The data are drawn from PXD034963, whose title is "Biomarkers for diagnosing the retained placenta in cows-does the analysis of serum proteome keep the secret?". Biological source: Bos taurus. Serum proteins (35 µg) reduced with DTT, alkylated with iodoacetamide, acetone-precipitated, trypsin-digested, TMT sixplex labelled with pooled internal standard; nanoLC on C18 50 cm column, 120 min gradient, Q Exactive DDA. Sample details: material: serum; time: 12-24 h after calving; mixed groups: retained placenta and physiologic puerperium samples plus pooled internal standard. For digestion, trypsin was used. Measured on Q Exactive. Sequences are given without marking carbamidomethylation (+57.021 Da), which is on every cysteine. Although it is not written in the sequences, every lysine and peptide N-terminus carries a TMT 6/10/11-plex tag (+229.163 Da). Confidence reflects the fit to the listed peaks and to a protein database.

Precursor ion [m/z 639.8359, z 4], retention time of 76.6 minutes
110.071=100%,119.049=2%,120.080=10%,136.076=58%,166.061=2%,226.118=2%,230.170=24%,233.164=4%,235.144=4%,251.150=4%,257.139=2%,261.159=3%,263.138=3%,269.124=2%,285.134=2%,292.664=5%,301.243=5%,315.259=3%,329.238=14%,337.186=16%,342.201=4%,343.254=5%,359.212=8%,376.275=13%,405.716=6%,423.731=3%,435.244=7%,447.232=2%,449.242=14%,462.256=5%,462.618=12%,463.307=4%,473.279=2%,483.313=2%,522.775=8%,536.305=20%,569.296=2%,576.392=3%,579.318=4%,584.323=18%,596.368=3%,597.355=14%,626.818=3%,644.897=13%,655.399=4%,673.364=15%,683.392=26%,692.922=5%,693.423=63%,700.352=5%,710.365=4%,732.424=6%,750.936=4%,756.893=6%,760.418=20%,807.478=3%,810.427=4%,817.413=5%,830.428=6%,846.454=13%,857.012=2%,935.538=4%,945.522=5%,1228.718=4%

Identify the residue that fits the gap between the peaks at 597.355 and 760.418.
The distance between the peaks is 163.063, which fits the residue mass of tyrosine (Y), 163.063.

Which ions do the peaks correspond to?
376.275 → y1 +K
536.305 → y2 +C
673.364 → y3 +H
337.186 → y3++
810.427 → y4 +H
405.716 → y4++
462.256 → y5++ +L
626.818 → y8++ +DVD
700.352 → y9++ +F
756.893 → y10++ +L
830.428 → y11++ +F
329.238 → b1 +V
483.313 → b3 +PG
597.355 → b4 +N
760.418 → b5 +Y
449.242 → b6++ +H
522.775 → b7++ +F
579.318 → b8++ +L
710.365 → b10++ +FD
817.413 → b12++ +VD
301.243 → a1
732.424 → a5
233.164 → internal FL-CO
251.150 → internal LH
257.139 → internal HF-CO
261.159 → internal FL
269.124 → internal PGN
285.134 → internal HF
110.071 → immonium H
120.080 → immonium F
136.076 → immonium Y
230.170 → whole tag

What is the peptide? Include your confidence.
VPGNYHFLFDVDLHHCK (99%)
Probable co-eluting peptide: EPQVYVLDPPKEELSK (4+), giving y2 463.307, y3 576.392, b3 584.323, b4 683.392, b5 846.454, b6 945.522